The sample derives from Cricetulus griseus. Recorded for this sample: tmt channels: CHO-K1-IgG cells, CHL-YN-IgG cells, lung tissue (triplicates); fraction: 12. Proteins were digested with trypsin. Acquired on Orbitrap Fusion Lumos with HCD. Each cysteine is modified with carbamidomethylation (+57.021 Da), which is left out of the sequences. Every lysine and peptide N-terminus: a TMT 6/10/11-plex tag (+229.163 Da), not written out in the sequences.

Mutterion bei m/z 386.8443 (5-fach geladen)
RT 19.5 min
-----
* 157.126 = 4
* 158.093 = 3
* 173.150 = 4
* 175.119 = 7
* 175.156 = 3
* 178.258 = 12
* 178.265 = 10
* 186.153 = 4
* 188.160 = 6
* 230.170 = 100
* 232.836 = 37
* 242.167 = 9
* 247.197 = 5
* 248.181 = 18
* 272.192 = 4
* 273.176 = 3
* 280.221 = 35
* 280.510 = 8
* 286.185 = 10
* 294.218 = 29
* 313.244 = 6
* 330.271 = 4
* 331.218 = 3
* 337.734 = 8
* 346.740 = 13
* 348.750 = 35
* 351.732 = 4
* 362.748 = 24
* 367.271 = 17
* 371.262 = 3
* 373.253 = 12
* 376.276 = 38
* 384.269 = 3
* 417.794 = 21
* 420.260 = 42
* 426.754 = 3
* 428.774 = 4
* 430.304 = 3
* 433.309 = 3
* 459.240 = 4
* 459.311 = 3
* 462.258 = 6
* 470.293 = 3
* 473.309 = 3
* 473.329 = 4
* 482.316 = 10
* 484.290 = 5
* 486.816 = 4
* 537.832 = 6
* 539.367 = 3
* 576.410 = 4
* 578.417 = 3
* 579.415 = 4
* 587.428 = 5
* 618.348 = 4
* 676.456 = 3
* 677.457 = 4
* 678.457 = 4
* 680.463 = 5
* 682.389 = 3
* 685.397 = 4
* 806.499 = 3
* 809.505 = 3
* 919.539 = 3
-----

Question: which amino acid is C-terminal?
That is lysine (K).

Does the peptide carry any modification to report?
No modification to report.

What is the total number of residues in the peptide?
8 amino acid residues.

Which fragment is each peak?
230.170 -> intact tag, 242.167 -> b2+++, 280.510 -> b3+++, 294.218 -> b1++, 362.748 -> b2++, 367.271 -> y2++, 376.276 -> y1, 417.794 -> y3++, 420.260 -> b3++, 473.309 -> y4-H2O++, 482.316 -> y4++, 484.290 -> b4++, 537.832 -> y5-NH3++, 587.428 -> b1

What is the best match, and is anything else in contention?
KHDQETKK (firm, 99%)

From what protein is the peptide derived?
Transport and Golgi organization protein 1 homolog (Mia3, A0A9J7JJW1), residues 1274 to 1281; number of other genes with the same peptide: 3.

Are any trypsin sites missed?
The sequence shows 2: after K1 and K7.